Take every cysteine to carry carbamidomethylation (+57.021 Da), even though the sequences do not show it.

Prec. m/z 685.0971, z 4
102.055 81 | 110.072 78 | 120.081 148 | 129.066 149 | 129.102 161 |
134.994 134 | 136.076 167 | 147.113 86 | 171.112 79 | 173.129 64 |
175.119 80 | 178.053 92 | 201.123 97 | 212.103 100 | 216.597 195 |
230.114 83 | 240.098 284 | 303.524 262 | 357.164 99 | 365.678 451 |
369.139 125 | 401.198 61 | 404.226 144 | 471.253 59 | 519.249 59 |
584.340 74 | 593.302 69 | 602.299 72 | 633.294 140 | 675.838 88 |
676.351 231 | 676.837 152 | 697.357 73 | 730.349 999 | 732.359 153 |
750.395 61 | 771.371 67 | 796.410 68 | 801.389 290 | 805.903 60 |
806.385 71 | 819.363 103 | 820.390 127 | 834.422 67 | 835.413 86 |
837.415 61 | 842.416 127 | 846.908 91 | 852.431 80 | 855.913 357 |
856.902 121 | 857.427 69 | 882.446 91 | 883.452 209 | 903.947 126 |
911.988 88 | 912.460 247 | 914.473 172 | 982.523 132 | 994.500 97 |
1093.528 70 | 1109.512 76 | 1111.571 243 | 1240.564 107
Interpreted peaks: [(110.072, "imm. H"), (171.112, "internal-VA"), (175.119, "y1"), (212.103, "internal-PN"), (230.114, "internal-QT"), (357.164, "y7-NH3 2+"), (365.678, "y7 2+"), (401.198, "y8 2+"), (404.226, "y4"), (519.249, "y5"), (593.302, "b5"), (633.294, "y6"), (675.838, "b13-H2O 2+"), (676.351, "b6-H2O"), (676.837, "y14-NH3 2+"), (730.349, "y7"), (801.389, "y8"), (820.390, "b16 2+"), (834.422, "b8-H2O"), (846.908, "b17-H2O 2+"), (852.431, "b8"), (855.913, "b17 2+"), (903.947, "b18-NH3 2+"), (912.460, "b18 2+"), (914.473, "y9"), (994.500, "b10"), (1109.512, "b11"), (1240.564, "b12")]
Peptide: (+42.01)-AQTHLTSAAADMKGDVAILAPNDGTAR (confidence 75%) / anything else (confidence 25%)

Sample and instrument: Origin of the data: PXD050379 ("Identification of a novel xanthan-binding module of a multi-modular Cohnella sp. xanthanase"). Source organism: Cohnella sp. The sample: strain: 56 VKM B-36720; genome: JAZDQE000000000; material: culture supernatant (secretome); extract: in-gel tryptic digest. Proteins were digested with trypsin. Mass spectrometer Q Exactive HF, fragmentation HCD.